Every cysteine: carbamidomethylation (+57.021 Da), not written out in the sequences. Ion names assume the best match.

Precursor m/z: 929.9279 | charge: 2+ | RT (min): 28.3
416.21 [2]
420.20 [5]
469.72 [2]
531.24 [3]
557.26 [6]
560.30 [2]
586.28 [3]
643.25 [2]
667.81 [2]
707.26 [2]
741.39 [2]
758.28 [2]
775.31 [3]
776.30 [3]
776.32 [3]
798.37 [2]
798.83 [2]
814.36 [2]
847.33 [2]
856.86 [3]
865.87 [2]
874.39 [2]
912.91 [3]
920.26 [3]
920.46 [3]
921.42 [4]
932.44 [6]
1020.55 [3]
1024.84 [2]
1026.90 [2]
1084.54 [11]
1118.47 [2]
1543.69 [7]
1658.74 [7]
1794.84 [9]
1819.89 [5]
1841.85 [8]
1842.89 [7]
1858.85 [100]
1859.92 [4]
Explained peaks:
416.21	b4
420.20	y4
531.24	b5
557.26	y5
643.25	b6-NH3
741.39	y7
758.28	b7-NH3
775.31	b7
856.86	b16 2+
921.42	parent-NH3 2+
1020.55	y10-CH4SO
1084.54	y10
1118.47	b10
1658.74	y15
1858.85	parent
Peptide call: ISNTDEDPM[+15.9949]VAIHADSK - 99%
Mods: oxidation on M9 | Share of listed intensity explained: 64% | Cleavages seen: 8 of 16 | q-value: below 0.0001

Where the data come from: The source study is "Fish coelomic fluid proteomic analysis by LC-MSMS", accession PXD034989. For digestion, trypsin was used. The instrument was timsTOF Pro.